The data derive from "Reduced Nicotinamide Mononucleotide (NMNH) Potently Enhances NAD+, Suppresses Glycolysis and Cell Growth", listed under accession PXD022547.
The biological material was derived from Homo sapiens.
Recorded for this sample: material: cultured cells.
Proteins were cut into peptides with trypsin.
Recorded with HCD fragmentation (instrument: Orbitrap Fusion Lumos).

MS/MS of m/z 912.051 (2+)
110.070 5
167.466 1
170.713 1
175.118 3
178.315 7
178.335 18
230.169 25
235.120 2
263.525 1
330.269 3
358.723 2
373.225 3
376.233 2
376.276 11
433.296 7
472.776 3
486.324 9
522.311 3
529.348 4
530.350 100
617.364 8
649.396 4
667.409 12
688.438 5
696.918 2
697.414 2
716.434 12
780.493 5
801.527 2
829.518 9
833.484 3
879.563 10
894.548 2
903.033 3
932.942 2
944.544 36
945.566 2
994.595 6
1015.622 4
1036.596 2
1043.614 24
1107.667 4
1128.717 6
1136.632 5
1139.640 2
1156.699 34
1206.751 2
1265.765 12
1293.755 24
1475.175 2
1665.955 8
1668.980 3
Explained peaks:
  376.276 y1 +K[TMT6plex]
  433.296 y2 +G
  530.350 y3 +P
  667.409 y4 +H
  780.493 y5 +L
  879.563 y6 +V
  994.595 y7 +D
  1107.667 y8 +I
  1206.751 y9 +V
  486.324 b2 +K[TMT6plex]Q
  617.364 b3 +M
  716.434 b4 +V
  829.518 b5 +I
  944.544 b6 +D
  472.776 b6 2+
  1043.614 b7 +V
  522.311 b7 2+
  1156.699 b8 +L
  1293.755 b9 +H
  649.396 y4-H2O
  330.269 a1
  688.438 a4
  801.527 a5
  1015.622 a7
  1265.765 a9
  235.120 HP internal
  110.070 immonium H
  230.169 intact tag
Proposed peptide: K[TMT6plex]QMVIDVLHPGK[TMT6plex]
Match confidence: medium
Other contenders: [TMT6plex]-KQMVIDVLHPGK[TMT6plex] [very low]
The fragments leave the site open.
From protein: Small ribosomal subunit protein eS24 (RPS24, P62847)
Residues: 21-32
Observed mass: 1822.087 Da